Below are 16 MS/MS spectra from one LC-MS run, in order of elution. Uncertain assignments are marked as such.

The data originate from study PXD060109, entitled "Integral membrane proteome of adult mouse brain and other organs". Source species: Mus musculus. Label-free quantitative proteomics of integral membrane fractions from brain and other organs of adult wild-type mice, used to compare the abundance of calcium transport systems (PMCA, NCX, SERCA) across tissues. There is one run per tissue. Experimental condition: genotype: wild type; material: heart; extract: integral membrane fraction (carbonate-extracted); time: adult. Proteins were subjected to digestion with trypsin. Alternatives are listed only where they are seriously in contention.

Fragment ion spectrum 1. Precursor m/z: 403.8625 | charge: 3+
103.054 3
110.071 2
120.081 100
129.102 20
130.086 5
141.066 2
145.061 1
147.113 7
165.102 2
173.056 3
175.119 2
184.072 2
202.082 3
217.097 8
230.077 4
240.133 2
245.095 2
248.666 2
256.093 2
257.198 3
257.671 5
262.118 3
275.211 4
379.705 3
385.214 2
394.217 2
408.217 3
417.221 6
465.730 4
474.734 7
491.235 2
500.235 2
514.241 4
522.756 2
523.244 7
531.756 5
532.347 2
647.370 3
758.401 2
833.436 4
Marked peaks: 120.081 [immonium F], 129.102 [y1-H2O], 130.086 [y1-NH3], 145.061 [int(DG-CO)], 147.113 [y1], 173.056 [int(DG)], 202.082 [int(ND-CO)], 230.077 [int(ND)], 257.198 [y2-H2O], 257.671 [y4-H2O++], 262.118 [b2], 379.705 [y6-H2O++], 408.217 [y7-H2O++], 417.221 [y7++], 465.730 [y8-H2O++], 474.734 [y8++], 522.756 [y9-H2O++], 523.244 [y9-NH3++], 531.756 [y9++], 532.347 [y4], 647.370 [y5], 758.401 [y6-H2O], 833.436 [y7]
Interpretation: FNDGT[+27.9949]DEKKK
P(correct): 0.90
Elemental formula: C51H80N14O20
Theoretical neutral mass: 1208.5673 Da
Bond coverage: 6 of 9
Protein: ATP synthase F(1) complex subunit alpha, mitochondrial (Atp5f1a, Q03265)
Measured neutral mass: 1208.566 Da

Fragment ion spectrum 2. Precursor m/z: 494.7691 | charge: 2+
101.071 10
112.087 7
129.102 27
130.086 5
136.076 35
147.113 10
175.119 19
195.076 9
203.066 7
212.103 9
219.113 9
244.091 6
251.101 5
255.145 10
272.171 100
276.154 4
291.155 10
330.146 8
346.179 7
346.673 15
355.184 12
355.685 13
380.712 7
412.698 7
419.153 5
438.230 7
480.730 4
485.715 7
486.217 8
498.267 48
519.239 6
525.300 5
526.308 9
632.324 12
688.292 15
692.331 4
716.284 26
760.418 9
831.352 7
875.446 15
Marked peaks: 129.102 [y1-H2O], 130.086 [y1-NH3], 147.113 [y1], 276.154 [y2], 380.712 [y6++], 438.230 [y7++], 519.239 [y4], 632.324 [y5], 760.418 [y6], 875.446 [y7]
Interpretation: IDKLNEEK
P(correct): 0.90
Elemental formula: C42H73N11O16
Theoretical neutral mass: 987.5237 Da
Bond coverage: 6 of 7
Protein: ATP synthase peripheral stalk subunit b, mitochondrial (Atp5pb, Q9CQQ7)
Measured neutral mass: 987.524 Da

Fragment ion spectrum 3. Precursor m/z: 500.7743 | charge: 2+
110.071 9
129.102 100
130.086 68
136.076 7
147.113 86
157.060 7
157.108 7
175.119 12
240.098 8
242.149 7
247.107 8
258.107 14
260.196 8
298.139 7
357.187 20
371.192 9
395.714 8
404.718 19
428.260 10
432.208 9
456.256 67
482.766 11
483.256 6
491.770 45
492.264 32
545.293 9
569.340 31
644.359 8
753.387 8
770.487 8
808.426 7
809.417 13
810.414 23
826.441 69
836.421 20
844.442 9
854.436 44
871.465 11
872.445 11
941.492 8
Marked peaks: 129.102 [y1-H2O], 130.086 [y1-NH3], 147.113 [y1], 298.139 [int(LD[-18.0106]S)], 357.187 [b3], 428.260 [a4], 432.208 [y4], 456.256 [b4], 491.770 [p-H2O++], 492.264 [p-NH3++], 545.293 [y5], 569.340 [b5], 644.359 [y6], 753.387 [b7], 826.441 [a8], 836.421 [b8-H2O], 844.442 [y8], 854.436 [b8]
Interpretation: RAEVLD[-18.0106]STK
P(correct): 0.65
Not ruled out: RAEVLDS[-18.0106]TK (0.15); RAEVLDST[-18.0106]K (0.10)
The fragments leave the site open.
Protein: Cytochrome b-c1 complex subunit Rieske, mitochondrial (Uqcrfs1, Q9CR68)
Measured neutral mass: 999.534 Da

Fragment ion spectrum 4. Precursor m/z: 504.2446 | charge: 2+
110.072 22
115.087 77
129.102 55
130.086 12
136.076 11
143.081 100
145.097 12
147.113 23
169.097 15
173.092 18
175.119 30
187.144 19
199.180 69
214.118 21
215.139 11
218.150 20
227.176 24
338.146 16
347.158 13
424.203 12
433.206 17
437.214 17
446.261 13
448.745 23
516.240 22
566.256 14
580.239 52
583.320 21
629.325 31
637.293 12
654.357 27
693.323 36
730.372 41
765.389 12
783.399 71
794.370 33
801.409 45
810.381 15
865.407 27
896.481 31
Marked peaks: 115.087 [a2], 143.081 [b2], 175.119 [y1], 214.118 [b3], 424.203 [y7-H2O++], 433.206 [y3], 516.240 [y4-CH4SO], 580.239 [y4], 629.325 [y5-CH4SO], 693.323 [y5], 730.372 [y6-CH4SO], 794.370 [y6], 801.409 [y7-CH4SO], 865.407 [y7]
Interpretation: AAATLM[+15.9949]T[+27.9949]ER
P(correct): 0.90
Elemental formula: C40H70N12O16S
Theoretical neutral mass: 1006.4753 Da
Bond coverage: 6 of 8
Protein: Band 3 anion transport protein (Slc4a1, P04919)
Measured neutral mass: 1006.475 Da

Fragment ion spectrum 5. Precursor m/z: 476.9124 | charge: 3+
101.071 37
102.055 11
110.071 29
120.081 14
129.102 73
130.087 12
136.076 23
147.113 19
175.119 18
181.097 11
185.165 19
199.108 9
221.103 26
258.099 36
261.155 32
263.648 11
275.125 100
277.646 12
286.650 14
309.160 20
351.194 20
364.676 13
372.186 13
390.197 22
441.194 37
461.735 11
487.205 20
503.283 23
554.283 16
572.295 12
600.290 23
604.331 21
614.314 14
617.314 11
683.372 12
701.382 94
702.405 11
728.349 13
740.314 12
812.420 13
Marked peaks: 101.071 [immonium Q], 102.055 [immonium E], 110.071 [immonium H], 129.102 [y1-H2O], 130.087 [y1-NH3], 147.113 [y1], 181.097 [int(PT-H2O)], 199.108 [int(PT)], 261.155 [y3], 275.125 [b2], 351.194 [y7++], 364.676 [b6++], 372.186 [y4-H2O], 390.197 [y4], 487.205 [b4], 503.283 [y5], 572.295 [a5], 600.290 [b5], 604.331 [y6], 683.372 [y7-H2O], 701.382 [y7], 728.349 [b6], 812.420 [y8-NH3]
Interpretation: HHPS[+27.9949]IQPTLEGGK
P(correct): 0.75
Measured neutral mass: 1427.715 Da

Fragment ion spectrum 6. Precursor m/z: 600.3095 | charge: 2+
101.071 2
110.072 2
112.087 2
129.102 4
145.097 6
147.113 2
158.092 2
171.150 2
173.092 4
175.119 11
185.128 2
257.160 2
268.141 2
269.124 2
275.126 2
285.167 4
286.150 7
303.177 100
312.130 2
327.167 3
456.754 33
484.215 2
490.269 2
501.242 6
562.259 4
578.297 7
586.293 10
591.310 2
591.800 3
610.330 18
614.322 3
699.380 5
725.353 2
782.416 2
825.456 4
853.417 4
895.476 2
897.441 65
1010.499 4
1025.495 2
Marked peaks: 101.071 [immonium Q], 112.087 [immonium R-NH3], 145.097 [a2], 158.092 [y1-NH3], 173.092 [b2], 175.119 [y1], 285.167 [y2-H2O], 286.150 [y2-NH3], 303.177 [y2], 456.754 [y8++], 484.215 [b5-NH3], 501.242 [b5], 586.293 [y5], 591.310 [p-H2O++], 591.800 [p-NH3++], 614.322 [b6], 699.380 [y6], 782.416 [b8], 895.476 [y8-NH3], 897.441 [b9], 1010.499 [y9-NH3], 1025.495 [b10]
Interpretation: TADGRLPADQR
P(correct): 0.99
Elemental formula: C48H82N18O18
Theoretical neutral mass: 1198.6054 Da
Bond coverage: 7 of 10
Protein: Mitochondrial 2-oxoglutarate/malate carrier protein (Slc25a11, Q9CR62)
Measured neutral mass: 1198.604 Da

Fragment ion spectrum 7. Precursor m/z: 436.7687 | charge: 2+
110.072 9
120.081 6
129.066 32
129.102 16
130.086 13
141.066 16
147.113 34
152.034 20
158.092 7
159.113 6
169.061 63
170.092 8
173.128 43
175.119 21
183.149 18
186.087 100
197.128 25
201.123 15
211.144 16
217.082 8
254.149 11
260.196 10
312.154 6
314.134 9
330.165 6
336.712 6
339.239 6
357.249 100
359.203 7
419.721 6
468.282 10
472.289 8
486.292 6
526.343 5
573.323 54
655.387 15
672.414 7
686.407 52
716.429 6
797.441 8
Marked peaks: 158.092 [y1-NH3], 173.128 [a2], 175.119 [y1], 201.123 [b2], 312.154 [b3-H2O], 330.165 [b3], 336.712 [y5++], 526.343 [y4-NH3], 655.387 [y5-NH3], 672.414 [y5]
Interpretation: SIEVLRR
P(correct): 0.40
Measured neutral mass: 871.523 Da

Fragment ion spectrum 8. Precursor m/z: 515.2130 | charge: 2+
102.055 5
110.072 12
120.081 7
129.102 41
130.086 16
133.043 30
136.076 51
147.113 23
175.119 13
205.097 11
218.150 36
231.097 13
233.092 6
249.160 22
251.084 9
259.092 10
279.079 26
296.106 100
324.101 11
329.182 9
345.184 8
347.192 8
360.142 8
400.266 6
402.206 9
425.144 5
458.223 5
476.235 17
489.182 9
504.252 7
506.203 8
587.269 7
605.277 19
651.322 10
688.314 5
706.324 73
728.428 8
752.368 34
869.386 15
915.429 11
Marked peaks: 102.055 [immonium E], 129.102 [y1-H2O], 130.086 [y1-NH3], 133.043 [a1], 136.076 [immonium Y], 147.113 [y1], 218.150 [y2], 231.097 [int(TE)], 259.092 [int(EE)], 296.106 [a2], 324.101 [b2], 329.182 [y3-H2O], 347.192 [y3], 360.142 [int(TEE)], 425.144 [b3], 458.223 [y4-H2O], 476.235 [y4], 489.182 [int(TEEE)], 506.203 [p-H2O++], 587.269 [y5-H2O], 605.277 [y5], 688.314 [y6-H2O], 706.324 [y6], 869.386 [y7]
Interpretation: C[+57.0215]YTEEEAK
P(correct): 0.99
Elemental formula: C42H64N10O18S
Theoretical neutral mass: 1028.4121 Da
Bond coverage: 7 of 7
Protein: Cytochrome c1, heme protein, mitochondrial (Cyc1, Q9D0M3)
Measured neutral mass: 1028.411 Da

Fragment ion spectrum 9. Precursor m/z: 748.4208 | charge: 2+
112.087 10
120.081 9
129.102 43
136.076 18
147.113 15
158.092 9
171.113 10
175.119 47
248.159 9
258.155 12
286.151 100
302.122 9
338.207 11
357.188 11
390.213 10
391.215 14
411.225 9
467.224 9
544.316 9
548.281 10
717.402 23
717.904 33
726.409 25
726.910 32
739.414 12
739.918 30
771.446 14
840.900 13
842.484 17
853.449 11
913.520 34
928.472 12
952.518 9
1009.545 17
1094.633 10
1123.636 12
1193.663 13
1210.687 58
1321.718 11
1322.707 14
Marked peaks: 112.087 [immonium R-NH3], 158.092 [y1-NH3], 171.113 [int(VA)], 175.119 [y1], 258.155 [a2], 286.151 [b2], 357.188 [y3-NH3], 467.224 [b4-NH3], 544.316 [y5], 739.414 [p-H2O++], 771.446 [y8], 842.484 [y9], 853.449 [b9], 913.520 [y10], 952.518 [b10], 1009.545 [b11], 1193.663 [b13], 1210.687 [y13], 1321.718 [b14]
Interpretation: [+27.9949]-TRPTVAAGAVGLAQR
P(correct): 0.45
Not ruled out: T[+27.9949]RPTVAAGAVGLAQR (0.40)
The fragments leave the site open.
Measured neutral mass: 1494.827 Da

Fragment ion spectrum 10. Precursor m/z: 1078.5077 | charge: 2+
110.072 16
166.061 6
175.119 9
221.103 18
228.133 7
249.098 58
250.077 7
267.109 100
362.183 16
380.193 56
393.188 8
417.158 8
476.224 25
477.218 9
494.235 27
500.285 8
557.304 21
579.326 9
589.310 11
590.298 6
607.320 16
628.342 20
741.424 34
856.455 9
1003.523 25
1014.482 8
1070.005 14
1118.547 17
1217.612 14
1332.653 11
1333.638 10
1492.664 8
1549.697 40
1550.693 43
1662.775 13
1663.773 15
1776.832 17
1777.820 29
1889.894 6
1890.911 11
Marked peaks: 110.072 [immonium H], 175.119 [y1], 228.133 [int(IN)], 249.098 [b2-H2O], 267.109 [b2], 362.183 [b3-H2O], 380.193 [b3], 476.224 [b4-H2O], 494.235 [b4], 500.285 [y4], 557.304 [y5], 579.326 [a5], 589.310 [b5-H2O], 590.298 [b5-NH3], 607.320 [b5], 628.342 [y6], 741.424 [y7], 856.455 [y8], 1003.523 [y9], 1070.005 [p-NH3++], 1118.547 [y10], 1217.612 [y11], 1332.653 [y12], 1492.664 [y13], 1549.697 [y14], 1550.693 [y14 13C], 1662.775 [y15], 1663.773 [y15 13C], 1776.832 [y16], 1889.894 [y17], 1890.911 [y17 13C]
Interpretation: EHINLGC[+57.0215]DVDFDIAGPS[+27.9949]IR
P(correct): 0.85
Elemental formula: C92H142N26O32S
Theoretical neutral mass: 2155.0004 Da
Bond coverage: 15 of 18
Protein: Non-selective voltage-gated ion channel VDAC1 (Vdac1, Q60932)
Measured neutral mass: 2155.001 Da

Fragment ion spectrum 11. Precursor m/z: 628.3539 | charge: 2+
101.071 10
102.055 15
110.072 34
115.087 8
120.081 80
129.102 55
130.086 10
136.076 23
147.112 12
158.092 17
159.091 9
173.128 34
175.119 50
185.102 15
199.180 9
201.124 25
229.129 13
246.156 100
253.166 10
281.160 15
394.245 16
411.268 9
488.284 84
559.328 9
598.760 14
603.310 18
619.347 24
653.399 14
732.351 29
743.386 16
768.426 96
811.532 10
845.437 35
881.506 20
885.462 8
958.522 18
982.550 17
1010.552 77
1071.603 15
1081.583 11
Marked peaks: 102.055 [immonium E], 158.092 [y1-NH3], 175.119 [y1], 185.102 [b1], 229.129 [y2-NH3], 246.156 [y2], 281.160 [b2-NH3], 394.245 [b3-NH3], 411.268 [b3], 488.284 [y4], 603.310 [y5], 619.347 [p-H2O++], 653.399 [b5], 732.351 [y6], 768.426 [b6], 845.437 [y7], 881.506 [b7], 958.522 [y8], 982.550 [a8], 1010.552 [b8], 1071.603 [y9], 1081.583 [b9]
Interpretation: [+27.9949]-RLLIEDLEAR
P(correct): 0.90
Elemental formula: C54H94N16O18
Theoretical neutral mass: 1254.6932 Da
Bond coverage: 9 of 9
Protein: NADH dehydrogenase [ubiquinone] 1 alpha subcomplex subunit 13 (Ndufa13, Q9ERS2)
Measured neutral mass: 1254.693 Da

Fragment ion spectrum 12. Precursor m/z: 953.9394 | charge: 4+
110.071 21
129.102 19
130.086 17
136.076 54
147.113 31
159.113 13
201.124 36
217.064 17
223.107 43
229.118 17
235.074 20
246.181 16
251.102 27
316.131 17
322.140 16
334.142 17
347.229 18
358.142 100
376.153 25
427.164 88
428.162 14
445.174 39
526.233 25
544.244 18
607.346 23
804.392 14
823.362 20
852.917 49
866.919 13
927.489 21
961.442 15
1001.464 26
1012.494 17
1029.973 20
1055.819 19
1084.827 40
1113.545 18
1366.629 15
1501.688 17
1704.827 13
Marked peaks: 110.071 [immonium H], 129.102 [y1-H2O], 130.086 [y1-NH3], 136.076 [immonium Y], 147.113 [y1], 201.124 [a2], 217.064 [int(M[+15.9949]S-H2O)], 229.118 [b2], 235.074 [int(M[+15.9949]S)], 246.181 [y2], 316.131 [int(EW)], 322.140 [int(YAS)], 334.142 [int(VM[+15.9949]S)], 358.142 [b3-H2O], 376.153 [b3], 445.174 [b4-H2O], 544.244 [b5-H2O], 607.346 [y5], 804.392 [y13++], 852.917 [y14++], 961.442 [y16++], 1012.494 [y8], 1029.973 [y17++], 1113.545 [y9], 1704.827 [y14]
Interpretation: EVM[+15.9949]SVS[+27.9949]YASTNLEWLHGC[+57.0215]PPPYHTFEEPTYVK
P(correct): 0.15
Not ruled out: EVM[+15.9949]SVSYAS[+27.9949]TNLEWLHGC[+57.0215]PPPYHTFEEPTYVK (0.15); EVM[+15.9949]SVSYAST[+27.9949]NLEWLHGC[+57.0215]PPPYHTFEEPTYVK (0.10)
The fragments leave the site open.
Measured neutral mass: 3811.728 Da

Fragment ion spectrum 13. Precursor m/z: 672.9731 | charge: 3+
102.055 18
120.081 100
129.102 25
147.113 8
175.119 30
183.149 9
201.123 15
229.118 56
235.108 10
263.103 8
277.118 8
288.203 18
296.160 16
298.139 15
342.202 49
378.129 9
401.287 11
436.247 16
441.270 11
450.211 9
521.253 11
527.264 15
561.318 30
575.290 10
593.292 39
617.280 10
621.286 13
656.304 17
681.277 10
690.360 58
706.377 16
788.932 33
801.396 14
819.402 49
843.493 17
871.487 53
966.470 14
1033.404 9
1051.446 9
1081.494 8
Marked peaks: 102.055 [immonium E], 120.081 [immonium F], 175.119 [y1], 235.108 [int(FD-CO)], 263.103 [int(FD)], 277.118 [int(EF)], 288.203 [y2], 378.129 [int(FDD)], 401.287 [y3], 527.264 [b4-H2O], 561.318 [y4], 656.304 [b5-H2O], 690.360 [y5], 801.396 [y6-H2O], 819.402 [y6], 966.470 [y7], 1051.446 [b8], 1081.494 [y8]
Interpretation: E[+14.0157]C[+57.0215]KIEFDDFEEC[+57.0215]LLR
P(correct): 0.50
Not ruled out: EC[+57.0215]K[+14.0157]IEFDDFEEC[+57.0215]LLR (0.35)
The fragments leave the site open.
Protein: NADH dehydrogenase [ubiquinone] iron-sulfur protein 5 (Ndufs5, Q99LY9)
Measured neutral mass: 2015.897 Da

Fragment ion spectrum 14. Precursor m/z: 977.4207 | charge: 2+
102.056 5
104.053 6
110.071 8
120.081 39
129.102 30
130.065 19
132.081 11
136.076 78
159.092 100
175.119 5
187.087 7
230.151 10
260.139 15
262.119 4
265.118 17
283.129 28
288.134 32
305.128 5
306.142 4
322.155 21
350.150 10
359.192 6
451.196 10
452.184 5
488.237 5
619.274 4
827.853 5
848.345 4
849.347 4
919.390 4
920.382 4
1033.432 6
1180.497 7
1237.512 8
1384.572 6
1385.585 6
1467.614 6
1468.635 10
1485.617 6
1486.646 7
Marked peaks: 102.056 [y1-H2O], 104.053 [immonium M], 120.081 [immonium F], 136.076 [immonium Y], 159.092 [immonium W], 230.151 [b2], 260.139 [int(TW-CO)], 262.119 [int(NF)], 265.118 [y2-H2O], 283.129 [y2], 288.134 [int(TW)], 306.142 [int(GFT)], 322.155 [int(WY-CO)], 350.150 [int(WY)], 359.192 [b3], 451.196 [y3-H2O], 488.237 [b4], 619.274 [b5], 827.853 [b14-NH3++], 848.345 [b7], 849.347 [b7 13C], 919.390 [b8], 1033.432 [b9], 1180.497 [b10], 1237.512 [b11], 1384.572 [b12], 1385.585 [b12 13C], 1467.614 [b13-H2O], 1485.617 [b13]
Interpretation: TKEEMS[+27.9949]NANFGFTWYT
P(correct): 0.85
Elemental formula: C88H120N20O29S
Theoretical neutral mass: 1952.8251 Da
Bond coverage: 12 of 15
Protein: NADH dehydrogenase [ubiquinone] 1 alpha subcomplex subunit 13 (Ndufa13, Q9ERS2)
Measured neutral mass: 1952.827 Da

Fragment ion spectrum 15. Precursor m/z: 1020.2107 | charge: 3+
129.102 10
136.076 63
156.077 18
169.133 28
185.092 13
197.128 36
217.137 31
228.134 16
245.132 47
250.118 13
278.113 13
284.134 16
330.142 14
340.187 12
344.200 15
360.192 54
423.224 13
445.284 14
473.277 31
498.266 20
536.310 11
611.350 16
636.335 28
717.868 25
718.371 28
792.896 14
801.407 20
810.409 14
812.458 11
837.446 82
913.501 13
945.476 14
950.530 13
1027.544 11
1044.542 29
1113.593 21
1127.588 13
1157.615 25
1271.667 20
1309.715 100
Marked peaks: 136.076 [immonium Y], 156.077 [y1], 169.133 [int(PV-CO)], 197.128 [int(PV)], 217.137 [a2], 228.134 [int(VQ)], 245.132 [b2], 250.118 [int(NY-CO)], 278.113 [int(NY)], 284.134 [y3], 340.187 [int(LPE)], 344.200 [b3], 360.192 [int(PVY)], 473.277 [int(IPVY)], 498.266 [y5], 611.350 [y6], 636.335 [b11++], 717.868 [b12++], 718.371 [b12++ 13C], 810.409 [b14-NH3++], 837.446 [y8], 945.476 [b8], 950.530 [y9], 1044.542 [b9], 1113.593 [y10], 1157.615 [b10], 1271.667 [b11], 1309.715 [y12]
Interpretation: MLVQDKTEVLNYTTIPVYLPEITIGAH
P(correct): 0.99
Elemental formula: C140H224N32O42S
Theoretical neutral mass: 3057.6097 Da
Bond coverage: 15 of 26
Protein: NADH dehydrogenase [ubiquinone] 1 alpha subcomplex subunit 10, mitochondrial (Ndufa10, Q99LC3)
Measured neutral mass: 3057.610 Da

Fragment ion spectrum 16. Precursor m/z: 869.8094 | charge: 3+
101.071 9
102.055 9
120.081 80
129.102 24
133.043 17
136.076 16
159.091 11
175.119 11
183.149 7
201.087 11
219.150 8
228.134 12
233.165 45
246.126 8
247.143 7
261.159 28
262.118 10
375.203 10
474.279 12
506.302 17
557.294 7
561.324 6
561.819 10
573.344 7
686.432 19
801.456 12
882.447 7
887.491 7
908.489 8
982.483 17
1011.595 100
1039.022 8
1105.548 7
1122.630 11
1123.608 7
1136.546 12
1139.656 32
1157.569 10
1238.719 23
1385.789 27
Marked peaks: 101.071 [immonium Q], 120.081 [immonium F], 175.119 [y1], 219.150 [int(VF-CO)], 228.134 [int(VQ)], 233.165 [a2], 247.143 [int(VF)], 261.159 [b2], 262.118 [int(FGG)], 375.203 [int(FVQ)], 474.279 [y3], 506.302 [y8++], 561.324 [y9-H2O++], 561.819 [y9-NH3++], 573.344 [y4], 686.432 [y5], 801.456 [y6], 1011.595 [y8], 1105.548 [b12-H2O], 1122.630 [y9-NH3], 1139.656 [y9], 1238.719 [y10], 1385.789 [y11]
Interpretation: FLFGGLAGMGATVFVQPLDLVK[+57.0215]NR
P(correct): 0.40
Measured neutral mass: 2606.406 Da